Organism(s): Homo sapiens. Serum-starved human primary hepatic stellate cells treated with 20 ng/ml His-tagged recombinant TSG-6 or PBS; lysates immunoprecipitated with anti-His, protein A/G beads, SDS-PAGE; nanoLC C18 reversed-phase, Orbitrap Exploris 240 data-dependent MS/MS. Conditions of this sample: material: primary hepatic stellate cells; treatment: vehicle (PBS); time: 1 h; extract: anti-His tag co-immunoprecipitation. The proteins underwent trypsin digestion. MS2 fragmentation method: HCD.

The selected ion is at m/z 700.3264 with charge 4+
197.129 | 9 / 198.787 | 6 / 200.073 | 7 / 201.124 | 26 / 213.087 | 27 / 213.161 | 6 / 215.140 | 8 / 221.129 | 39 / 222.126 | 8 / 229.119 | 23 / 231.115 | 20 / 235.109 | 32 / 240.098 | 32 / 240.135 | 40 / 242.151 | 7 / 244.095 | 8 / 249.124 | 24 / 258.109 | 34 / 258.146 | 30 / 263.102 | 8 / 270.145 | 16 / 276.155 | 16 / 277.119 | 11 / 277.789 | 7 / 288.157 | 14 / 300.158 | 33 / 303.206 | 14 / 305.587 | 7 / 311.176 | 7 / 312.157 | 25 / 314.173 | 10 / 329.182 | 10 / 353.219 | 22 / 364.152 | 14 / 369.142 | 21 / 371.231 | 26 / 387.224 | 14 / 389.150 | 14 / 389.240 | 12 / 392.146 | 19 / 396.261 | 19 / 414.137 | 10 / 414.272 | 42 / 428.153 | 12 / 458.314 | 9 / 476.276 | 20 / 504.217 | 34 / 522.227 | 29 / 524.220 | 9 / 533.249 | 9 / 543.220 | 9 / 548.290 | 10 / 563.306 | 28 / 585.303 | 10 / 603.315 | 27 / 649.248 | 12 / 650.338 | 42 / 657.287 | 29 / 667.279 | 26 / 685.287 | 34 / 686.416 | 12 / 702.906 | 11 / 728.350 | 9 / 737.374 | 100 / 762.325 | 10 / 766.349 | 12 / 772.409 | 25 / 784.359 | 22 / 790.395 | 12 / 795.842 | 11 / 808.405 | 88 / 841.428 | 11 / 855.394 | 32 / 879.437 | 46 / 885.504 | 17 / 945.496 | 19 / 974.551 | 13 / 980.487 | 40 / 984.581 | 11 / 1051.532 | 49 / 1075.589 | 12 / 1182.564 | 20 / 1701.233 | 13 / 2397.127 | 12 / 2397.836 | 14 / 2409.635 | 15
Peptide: EKLC[Trioxidation]YVALDFEQEMATAASSSSLEK
Match probability: 90%
Alternatives: none found
Formula: C118H188N28O46S2
Monoisotopic mass: 2797.2674 Da
Error: +3.2 ppm
Bond coverage: 17 of 24
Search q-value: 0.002
Measured neutral mass: 2797.276 Da
Residues whose order the peaks leave open: E1-K2, L8-E13, E24-K25
Ion assignments:
201.124	internal-SL
229.119	internal-LD
235.109	internal-DF-CO
240.098	internal-EQ-H2O
240.135	b(2)-H2O
249.124	internal-FE-CO
258.109	internal-EQ
258.146	b(2)
263.102	internal-DF
270.145	internal-SSL-H2O
276.155	y(2)
277.119	internal-FE
288.157	internal-SSL
300.158	internal-ALD
353.219	b(3)-H2O
371.231	b(3)
389.150	internal-QEM
389.240	y(3)
392.146	internal-DFE
414.137	internal-C[Trioxidation]YV
428.153	internal-LC[Trioxidation]Y
476.276	y(4)
504.217	b(4)-H2O
522.227	b(4)
533.249	b(9)-H2O++
563.306	y(5)
650.338	y(6)
667.279	b(5)-H2O
685.287	b(5)
737.374	y(7)
766.349	b(6)-H2O
784.359	b(6)
790.395	y(8)-H2O
808.405	y(8)
855.394	b(7)
879.437	y(9)
980.487	y(10)
1051.532	y(11)
1182.564	y(12)